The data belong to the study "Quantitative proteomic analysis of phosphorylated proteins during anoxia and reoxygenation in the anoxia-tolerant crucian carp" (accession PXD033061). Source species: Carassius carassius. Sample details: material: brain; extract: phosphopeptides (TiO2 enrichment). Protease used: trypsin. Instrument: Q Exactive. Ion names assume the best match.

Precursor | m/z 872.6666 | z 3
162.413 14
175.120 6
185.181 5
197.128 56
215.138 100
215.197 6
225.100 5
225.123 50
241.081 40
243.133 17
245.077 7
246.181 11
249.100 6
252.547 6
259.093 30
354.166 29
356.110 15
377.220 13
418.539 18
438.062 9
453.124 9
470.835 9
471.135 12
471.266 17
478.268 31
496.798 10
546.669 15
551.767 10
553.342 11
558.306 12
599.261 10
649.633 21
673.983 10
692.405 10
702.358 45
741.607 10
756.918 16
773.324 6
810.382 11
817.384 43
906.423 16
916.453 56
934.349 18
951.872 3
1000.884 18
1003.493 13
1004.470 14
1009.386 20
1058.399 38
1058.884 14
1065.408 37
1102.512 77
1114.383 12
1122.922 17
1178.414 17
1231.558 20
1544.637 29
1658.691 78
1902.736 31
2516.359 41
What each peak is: 215.138 a2 | 1658.691 y15-H3PO4 | 1102.512 y10 | 916.453 y8 | 225.123 b2-H2O | 702.358 y6 | 817.384 y7 | 241.081 int. EE-H2O | 478.268 y4 | 259.093 int. EE | 1544.637 y14-H3PO4 | 354.166 b3-H2O | 1231.558 y11 | 934.349 y16-H2O++ | 243.133 b2 | 1178.414 y20-H2O++ | 377.220 y3 | 246.181 y2 | 551.767 y10++ | 245.077 int. ED | 225.100 int. SH
Assignment: ELEEDDENS[Phospho]DEEGEVDSHTMVK
Confidence in the match: very strong, 99%
Modified residues: phosphorylation on S9 | Chemical formula: C100H155N26O52PS | Calculated monoisotopic mass: 2614.9742 Da | Intensity explained: 55% | Bond coverage: 9 of 21 | Neutral mass: 2614.978 Da | Residues the ladder does not order: E1-L2, E3-E11, G13-E14, S17-H18, V21-K22